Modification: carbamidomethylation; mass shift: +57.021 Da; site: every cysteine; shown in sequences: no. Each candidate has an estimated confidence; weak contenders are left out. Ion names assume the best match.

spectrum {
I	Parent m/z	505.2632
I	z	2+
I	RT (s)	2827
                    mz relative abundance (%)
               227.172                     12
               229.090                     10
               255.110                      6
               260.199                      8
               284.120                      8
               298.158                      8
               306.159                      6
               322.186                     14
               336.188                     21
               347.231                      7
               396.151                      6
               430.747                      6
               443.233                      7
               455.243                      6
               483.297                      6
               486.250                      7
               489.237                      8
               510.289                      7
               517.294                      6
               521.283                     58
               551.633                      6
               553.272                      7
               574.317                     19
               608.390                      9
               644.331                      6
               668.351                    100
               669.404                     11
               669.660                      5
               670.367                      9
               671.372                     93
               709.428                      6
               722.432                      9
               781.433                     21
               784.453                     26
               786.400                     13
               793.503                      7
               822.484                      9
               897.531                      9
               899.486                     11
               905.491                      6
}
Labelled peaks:
mz,ion
322.186,y2
521.283,y4
668.351,y5
781.433,y6
229.090,b2
489.237,b4
Putative peptide: NNIFAQFR - high, 98%
PTMs: none; Elemental formula: C46H68N14O12; Bond coverage: 4 of 7; Protein match: Exocyst complex component 6 (EXOC6, Q8TAG9); Organism: Homo sapiens; Measured neutral mass: 1008.512 Da; Residues the ladder does not order: A5-Q6, F7-R8

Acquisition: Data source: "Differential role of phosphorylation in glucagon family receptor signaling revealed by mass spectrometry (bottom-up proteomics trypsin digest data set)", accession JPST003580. Sample from Homo sapiens. Digestion of the proteins employed trypsin.